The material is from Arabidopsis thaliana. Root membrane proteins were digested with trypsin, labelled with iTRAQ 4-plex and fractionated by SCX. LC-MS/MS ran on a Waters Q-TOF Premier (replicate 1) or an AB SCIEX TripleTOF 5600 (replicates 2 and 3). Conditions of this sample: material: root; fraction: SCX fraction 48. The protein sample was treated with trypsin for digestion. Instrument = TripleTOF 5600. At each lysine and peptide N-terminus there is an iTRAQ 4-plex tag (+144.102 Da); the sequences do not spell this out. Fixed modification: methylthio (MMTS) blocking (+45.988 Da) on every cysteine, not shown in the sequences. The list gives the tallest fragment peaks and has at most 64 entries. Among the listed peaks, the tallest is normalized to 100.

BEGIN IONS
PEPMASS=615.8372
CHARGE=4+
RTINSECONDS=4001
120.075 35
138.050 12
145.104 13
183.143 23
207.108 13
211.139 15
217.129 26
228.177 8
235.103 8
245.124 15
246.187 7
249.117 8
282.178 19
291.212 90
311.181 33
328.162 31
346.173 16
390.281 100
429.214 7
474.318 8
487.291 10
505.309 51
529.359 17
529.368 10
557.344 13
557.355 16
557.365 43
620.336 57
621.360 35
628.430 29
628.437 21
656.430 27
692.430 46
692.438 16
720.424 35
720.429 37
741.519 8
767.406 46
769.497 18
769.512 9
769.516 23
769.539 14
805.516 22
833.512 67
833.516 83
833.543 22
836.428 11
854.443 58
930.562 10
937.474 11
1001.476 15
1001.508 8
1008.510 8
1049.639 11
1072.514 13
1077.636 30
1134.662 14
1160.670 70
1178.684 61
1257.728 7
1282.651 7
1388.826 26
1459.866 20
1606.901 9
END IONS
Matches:
* KGM[Oxidation]VLPFTPLAM[Oxidation]SFDDVK (confidence 99%)
Modifications: oxidation on M3 and oxidation on M12 | Formula: C104[13C]9H182N23[15N]3O30S2 | Precursor mass error: +1.1 ppm | Neutral mass: 2459.320 Da
Interpreted peaks: y1 at 291.212, b3++ at 311.181, y2 at 390.281, int. PLAM[Oxidation] at 429.214, y3-H2O at 487.291, y3 at 505.309, b3-CH4SO at 557.365, y4 at 620.336, b3 at 621.360, b4-CH4SO at 656.430, a4 at 692.438, b4 at 720.429, y5 at 767.406, b5-CH4SO at 769.516, a5 at 805.516, b5 at 833.516, y6-H2O at 836.428, y6 at 854.443, b6 at 930.562, y7-CH4SO at 937.474, y7 at 1001.476, y8-CH4SO at 1008.510, a7 at 1049.639, y8 at 1072.514, b7 at 1077.636, b8-H2O at 1160.670, b8 at 1178.684, b9-H2O at 1257.728, y10 at 1282.651, b10 at 1388.826, b11 at 1459.866, b12 at 1606.901